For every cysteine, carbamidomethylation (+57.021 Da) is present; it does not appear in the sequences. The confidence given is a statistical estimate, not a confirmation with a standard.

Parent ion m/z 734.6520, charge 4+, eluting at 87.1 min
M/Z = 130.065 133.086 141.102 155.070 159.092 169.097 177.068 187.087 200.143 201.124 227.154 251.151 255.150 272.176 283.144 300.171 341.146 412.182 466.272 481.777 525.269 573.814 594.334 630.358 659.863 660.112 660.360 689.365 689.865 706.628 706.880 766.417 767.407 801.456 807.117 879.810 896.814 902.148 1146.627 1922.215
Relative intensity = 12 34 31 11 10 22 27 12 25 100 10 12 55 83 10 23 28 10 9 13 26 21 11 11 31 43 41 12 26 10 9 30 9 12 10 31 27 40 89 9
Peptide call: WLPAGDALLQM(+15.99)ITIHLPSPVTAQKYR, 90%
PTMs: oxidation on M11 | Calculated monoisotopic mass: 2934.5790 Da | Precursor error: -0.0 ppm | From protein: Elongation factor 2 (EEF2, P13639) | Location: 343-368 | Taxon: Homo sapiens | Precursor neutral mass: 2934.579 Da
Interpreted peaks: 466.272 [y3+]; 594.334 [y4+]; 766.417 [y6+]; 481.777 [y8++]; 1146.627 [y10+]; 573.814 [y10++]; 630.358 [y11++]; 659.863 [y24++++]; 300.171 [b2+]; 272.176 [a2+]; 341.146 [int(PAGD)]; 412.182 [int(PAGDA)]; 525.269 [int(PAGDAL)]; 159.092 [imm(W)]; 660.112 [y24++++ iso1]; 660.360 [y24++++ iso2]

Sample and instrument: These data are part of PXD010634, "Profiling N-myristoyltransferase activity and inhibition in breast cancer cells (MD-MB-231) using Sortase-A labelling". The sample was prepared from Homo sapiens. Protein digestion was performed with trypsin. For these measurements the instrument was Q Exactive and fragmentation was done by HCD.